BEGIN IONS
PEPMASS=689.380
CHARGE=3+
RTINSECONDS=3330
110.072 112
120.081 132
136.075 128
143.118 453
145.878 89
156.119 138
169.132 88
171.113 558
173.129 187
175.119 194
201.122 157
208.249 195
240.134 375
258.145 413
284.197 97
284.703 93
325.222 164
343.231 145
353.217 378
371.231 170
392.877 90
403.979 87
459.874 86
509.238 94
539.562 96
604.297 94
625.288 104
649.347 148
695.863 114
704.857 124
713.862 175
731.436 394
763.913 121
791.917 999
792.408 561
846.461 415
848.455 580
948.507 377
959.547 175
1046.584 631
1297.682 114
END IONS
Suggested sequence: VASLIGVEGGHSIDSSLGVLR, 0.99
PTMs: none
Molecular formula: C89H152N26O30
Theoretical neutral mass: 2065.1168 Da
Explained intensity: 75%
Bonds covered: 11 of 20
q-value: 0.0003
Source protein: Dipeptidase 1 (DPEP1, P16444)
Residues: 134-154
Stretches of unproven order: V1-A2, G6-V7, G9-H11, S15-L20
Interpreted peaks: 110.072 = H immonium, 143.118 = a2, 171.113 = b2, 173.129 = int. SL-CO, 175.119 = y1, 201.122 = int. SL, 240.134 = b3-H2O, 258.145 = b3, 284.197 = int. LIG, 343.231 = a4, 353.217 = b4-H2O, 371.231 = b4, 649.347 = y13^2, 704.857 = y14-H2O^2, 713.862 = y14^2, 731.436 = y7, 791.917 = y16^2, 846.461 = y8, 848.455 = y17^2, 948.507 = y19^2, 959.547 = y9, 1046.584 = y10, 1297.682 = y13

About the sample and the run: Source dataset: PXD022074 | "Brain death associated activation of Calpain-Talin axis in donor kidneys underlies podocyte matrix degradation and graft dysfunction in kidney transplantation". This sample is of Homo sapiens origin. Recorded for this sample: run type: fraction series; material: kidney cortex biopsy, pooled; fraction: gel slice 18. Proteolytic enzyme: trypsin. For these measurements the instrument was Q Exactive HF.